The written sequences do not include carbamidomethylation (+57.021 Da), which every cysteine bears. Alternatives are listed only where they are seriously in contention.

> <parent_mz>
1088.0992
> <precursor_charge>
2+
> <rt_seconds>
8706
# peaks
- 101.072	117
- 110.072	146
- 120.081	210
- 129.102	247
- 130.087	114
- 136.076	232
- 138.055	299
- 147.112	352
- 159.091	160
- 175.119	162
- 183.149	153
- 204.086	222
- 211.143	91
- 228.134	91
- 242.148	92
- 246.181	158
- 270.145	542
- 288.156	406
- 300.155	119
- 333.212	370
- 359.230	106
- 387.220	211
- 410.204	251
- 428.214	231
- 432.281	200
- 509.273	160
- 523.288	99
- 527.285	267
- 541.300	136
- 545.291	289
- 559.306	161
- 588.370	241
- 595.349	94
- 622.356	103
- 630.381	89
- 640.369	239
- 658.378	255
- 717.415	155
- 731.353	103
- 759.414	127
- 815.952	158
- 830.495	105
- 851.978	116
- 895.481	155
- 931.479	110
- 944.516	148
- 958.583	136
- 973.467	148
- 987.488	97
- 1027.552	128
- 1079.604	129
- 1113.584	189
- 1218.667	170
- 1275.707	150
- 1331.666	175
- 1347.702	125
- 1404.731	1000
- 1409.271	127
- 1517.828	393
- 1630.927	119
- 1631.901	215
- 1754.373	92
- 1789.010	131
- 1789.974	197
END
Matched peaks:
m/z 129.102: y1-H2O+
m/z 130.087: y1-NH3+
m/z 147.112: y1+
m/z 246.181: y2+
m/z 270.145: b3-H2O+
m/z 288.156: b3+
m/z 300.155: int LGE
m/z 333.212: y3+
m/z 359.230: a4+
m/z 387.220: b4+
m/z 432.281: y4+
m/z 527.285: b6-H2O+
m/z 545.291: b6+
m/z 588.370: y6+
m/z 630.381: a7+
m/z 640.369: b7-H2O+
m/z 658.378: b7+
m/z 717.415: y7+
m/z 759.414: y14++
m/z 815.952: y15++
m/z 830.495: y8+
m/z 944.516: y18++
m/z 958.583: y9+
m/z 1079.604: prec-NH3++
m/z 1218.667: y11+
m/z 1347.702: y12+
m/z 1404.731: y13+
m/z 1517.828: y14+
m/z 1630.927: y15+
m/z 1789.010: y17+
Leading candidate: SSLVSALLGEMEKLEGVVSVK
Match confidence: high, 99%
Runners-up: none
PTMs: none; Intensity explained: 58%; Measured neutral mass: 2174.184 Da; Order not fixed by the main ion series: S1-L3, S5-A6, M11-E12, G16-V17

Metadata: This one is from Mus musculus. The sample: genotype: wild type; material: spleen; extract: integral membrane fraction (carbonate-extracted); time: adult. The proteins had been digested by trypsin.